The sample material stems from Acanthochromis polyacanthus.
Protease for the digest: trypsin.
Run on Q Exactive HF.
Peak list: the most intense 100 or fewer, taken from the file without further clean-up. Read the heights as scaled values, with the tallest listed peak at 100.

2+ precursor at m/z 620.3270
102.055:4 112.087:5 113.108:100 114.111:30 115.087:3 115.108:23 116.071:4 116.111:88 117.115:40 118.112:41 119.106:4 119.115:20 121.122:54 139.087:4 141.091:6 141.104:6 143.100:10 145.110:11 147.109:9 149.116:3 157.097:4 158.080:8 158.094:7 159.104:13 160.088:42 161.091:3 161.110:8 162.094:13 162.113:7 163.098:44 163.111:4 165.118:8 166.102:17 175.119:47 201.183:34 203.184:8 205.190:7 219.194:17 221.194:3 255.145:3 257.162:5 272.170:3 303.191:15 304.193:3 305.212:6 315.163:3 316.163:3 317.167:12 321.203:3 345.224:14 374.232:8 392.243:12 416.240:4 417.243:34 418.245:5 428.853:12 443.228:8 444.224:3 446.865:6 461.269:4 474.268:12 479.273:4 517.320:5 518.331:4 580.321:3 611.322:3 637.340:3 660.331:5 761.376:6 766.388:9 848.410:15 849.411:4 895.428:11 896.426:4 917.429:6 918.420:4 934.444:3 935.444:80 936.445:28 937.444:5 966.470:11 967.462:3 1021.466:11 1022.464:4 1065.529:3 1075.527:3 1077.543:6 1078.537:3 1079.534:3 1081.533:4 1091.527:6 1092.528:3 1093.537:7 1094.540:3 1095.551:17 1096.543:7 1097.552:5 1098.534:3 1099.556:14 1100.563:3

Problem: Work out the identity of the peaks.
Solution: y1 +R = 175.119 | y3 +AV = 345.224 | y4 +E = 474.268 | y6 +GE = 660.331 | y7 +T = 761.376 | y8 +S = 848.410 | b1 +[+304.2054]-S = 392.243 | b2 +S = 479.273 | b3 +T = 580.321 | b4 +G = 637.340 | b5 +E = 766.388 | b6 +E = 895.428 | b7 +A = 966.470 | b8 +V = 1065.529 | y1-NH3 = 158.094 | y2-NH3 = 257.162 | b2-H2O = 461.269 | p-H2O²⁺ = 611.322 | immonium E = 102.055 | immonium R-NH3 = 112.087 | tag ion = 305.212 | tag reporter = 113.108 | tag reporter = 114.111 | tag reporter = 115.108 | tag reporter = 116.111 | tag reporter = 117.115 | tag reporter = 118.112 | tag reporter = 119.106 | tag reporter = 119.115 | tag reporter = 121.122 | y8+i = 849.411 | b6+i = 896.426

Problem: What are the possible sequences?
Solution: [+304.2054]-SSTGEEAVR (high, 99%)

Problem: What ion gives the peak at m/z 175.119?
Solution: Ion: y1. m/z: 175.119. Corresponds to the last residue (R), charge 1+.